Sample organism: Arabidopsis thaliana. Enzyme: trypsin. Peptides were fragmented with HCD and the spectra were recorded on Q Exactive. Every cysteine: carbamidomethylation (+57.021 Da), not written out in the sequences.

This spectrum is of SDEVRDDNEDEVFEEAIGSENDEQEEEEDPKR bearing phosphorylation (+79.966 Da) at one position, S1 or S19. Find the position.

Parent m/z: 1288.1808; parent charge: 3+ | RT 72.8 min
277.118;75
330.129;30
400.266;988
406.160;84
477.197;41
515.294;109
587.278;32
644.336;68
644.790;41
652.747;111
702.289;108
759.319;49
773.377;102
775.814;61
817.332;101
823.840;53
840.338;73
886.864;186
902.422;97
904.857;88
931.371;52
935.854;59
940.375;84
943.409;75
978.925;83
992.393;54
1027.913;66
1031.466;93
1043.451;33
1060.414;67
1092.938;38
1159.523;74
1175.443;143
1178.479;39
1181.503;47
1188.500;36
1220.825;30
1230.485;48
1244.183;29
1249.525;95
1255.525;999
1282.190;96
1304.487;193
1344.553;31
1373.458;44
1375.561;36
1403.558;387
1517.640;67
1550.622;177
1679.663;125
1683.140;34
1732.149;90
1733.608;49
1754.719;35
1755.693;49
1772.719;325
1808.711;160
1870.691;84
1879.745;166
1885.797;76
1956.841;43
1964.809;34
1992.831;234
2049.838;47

Take b11+ at 1304.487, b12+ at 1403.558 and b17+ at 1992.831: this evidence fits S19 and not S1. The location is S19: SDEVRDDNEDEVFEEAIGS(ph)ENDEQEEEEDPKR.

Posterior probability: 99%
Fragment assignments:
* 277.118 = int. FE
* 330.129 = int. EEA
* 400.266 = y3+
* 406.160 = int. FEE
* 477.197 = int. FEEA
* 515.294 = y4+
* 587.278 = b5+
* 644.336 = y5+
* 644.790 = y10++
* 652.747 = b11++
* 759.319 = y12++
* 773.377 = y6+
* 775.814 = b13++
* 817.332 = b7+
* 823.840 = y13++
* 840.338 = b14++
* 886.864 = y15-H3PO4++
* 902.422 = y7+
* 904.857 = b15++
* 931.371 = b8+
* 935.854 = y15++
* 940.375 = b16++
* 943.409 = y16-H3PO4++
* 978.925 = y17-H3PO4++
* 992.393 = y16++
* 1027.913 = y17++
* 1031.466 = y8+
* 1043.451 = y18-H3PO4++
* 1060.414 = b9+
* 1159.523 = y9+
* 1175.443 = b10+
* 1220.825 = y30+++
* 1255.525 = p-H3PO4+++
* 1304.487 = b11+
* 1344.553 = y22++
* 1375.561 = a12+
* 1403.558 = b12+
* 1517.640 = y12+
* 1550.622 = b13+
* 1679.663 = b14+
* 1683.140 = b29-H3PO4++
* 1732.149 = b29++
* 1772.719 = y15-H3PO4+
* 1808.711 = b15+
* 1870.691 = y15+
* 1879.745 = b16+
* 1885.797 = y16-H3PO4+
* 1956.841 = y17-H3PO4+
* 1992.831 = b17+
* 2049.838 = b18+